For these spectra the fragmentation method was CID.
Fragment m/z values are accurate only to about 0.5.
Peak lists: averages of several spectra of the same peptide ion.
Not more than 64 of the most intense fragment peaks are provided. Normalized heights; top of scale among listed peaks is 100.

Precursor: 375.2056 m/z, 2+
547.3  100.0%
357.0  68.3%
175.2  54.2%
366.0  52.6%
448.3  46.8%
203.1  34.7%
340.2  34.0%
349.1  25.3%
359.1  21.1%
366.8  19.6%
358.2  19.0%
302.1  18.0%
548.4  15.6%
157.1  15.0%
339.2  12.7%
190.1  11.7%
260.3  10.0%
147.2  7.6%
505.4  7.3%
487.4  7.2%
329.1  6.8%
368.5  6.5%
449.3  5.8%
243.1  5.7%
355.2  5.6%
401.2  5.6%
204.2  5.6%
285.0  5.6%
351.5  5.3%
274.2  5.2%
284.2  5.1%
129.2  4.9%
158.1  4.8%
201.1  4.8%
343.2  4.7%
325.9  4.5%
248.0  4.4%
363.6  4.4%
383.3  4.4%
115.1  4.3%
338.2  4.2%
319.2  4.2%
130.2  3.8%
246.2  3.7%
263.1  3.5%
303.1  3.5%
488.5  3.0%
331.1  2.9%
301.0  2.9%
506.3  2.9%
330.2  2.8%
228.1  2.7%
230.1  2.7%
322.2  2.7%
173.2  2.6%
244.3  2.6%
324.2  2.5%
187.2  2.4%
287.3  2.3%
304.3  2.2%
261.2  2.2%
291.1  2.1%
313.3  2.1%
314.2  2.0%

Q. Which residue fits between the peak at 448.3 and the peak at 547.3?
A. Measured gap 99.0 versus residue mass 99.1: a match to valine (V).

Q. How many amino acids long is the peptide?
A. 7 amino acid residues.

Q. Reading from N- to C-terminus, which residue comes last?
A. That is lysine (K).

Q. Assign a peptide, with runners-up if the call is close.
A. {"SDVVTTK": "98%"}

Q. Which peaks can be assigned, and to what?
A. 147.2 is y(1) | 349.1 is y(3) | 448.3 is y(4) | 547.3 is y(5) | 203.1 is b(2) | 302.1 is b(3) | 401.2 is b(4) | 230.1 is y(2)-H2O | 284.2 is b(3)-H2O | 175.2 is a(2) | 366.0 is precursor-H2O++ | 449.3 is y(4) 13C | 548.4 is y(5) 13C

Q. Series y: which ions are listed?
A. y1, y3, y4 and y5.